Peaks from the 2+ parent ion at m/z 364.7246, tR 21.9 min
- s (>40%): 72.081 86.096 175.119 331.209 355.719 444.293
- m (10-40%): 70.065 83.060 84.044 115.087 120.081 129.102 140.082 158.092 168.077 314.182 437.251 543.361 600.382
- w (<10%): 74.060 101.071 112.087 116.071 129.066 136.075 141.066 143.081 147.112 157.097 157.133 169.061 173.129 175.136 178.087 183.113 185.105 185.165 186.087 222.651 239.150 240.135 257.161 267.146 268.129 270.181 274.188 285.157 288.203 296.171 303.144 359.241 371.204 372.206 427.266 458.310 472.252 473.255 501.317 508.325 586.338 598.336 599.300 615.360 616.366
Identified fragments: {"331.209": "y3+", "86.096": "Imm-L/I", "444.293": "y4+", "355.719": "prec-H2O++", "72.081": "Imm-V", "175.119": "y1+", "168.077": "b2-H2O+", "543.361": "y5+", "600.382": "y6+", "129.102": "internal GV-CO", "84.044": "Imm-Q-NH3", "158.092": "a2+", "437.251": "b5-H2O+", "314.182": "y3-NH3+", "101.071": "a1+", "267.146": "b3-H2O+", "169.061": "b2-NH3+", "427.266": "y4-NH3+", "274.188": "y2+", "268.129": "b3-NH3+", "186.087": "b2+", "285.157": "b3+", "157.097": "internal GV", "112.087": "Imm-R-NH3", "257.161": "a3+", "222.651": "y4++", "270.181": "internal GVL"}
Putative IDs: {"QGVLGVR": 0.99}
PTMs: none
Theoretical neutral mass: 727.4341 Da
Matched intensity: 77%
Bond coverage: 6 of 6
Protein match: 40S ribosomal protein S3 (RPS3, S8EZS1)
Species: Toxoplasma gondii
Measured neutral mass: 727.435 Da

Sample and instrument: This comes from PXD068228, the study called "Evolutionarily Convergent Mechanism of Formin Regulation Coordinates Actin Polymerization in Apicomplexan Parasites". The origin of the sample is Toxoplasma gondii ME49. The sample: strain: ME49; extract: in-gel tryptic digest. enzyme=trypsin. The instrument in this experiment was Orbitrap Eclipse.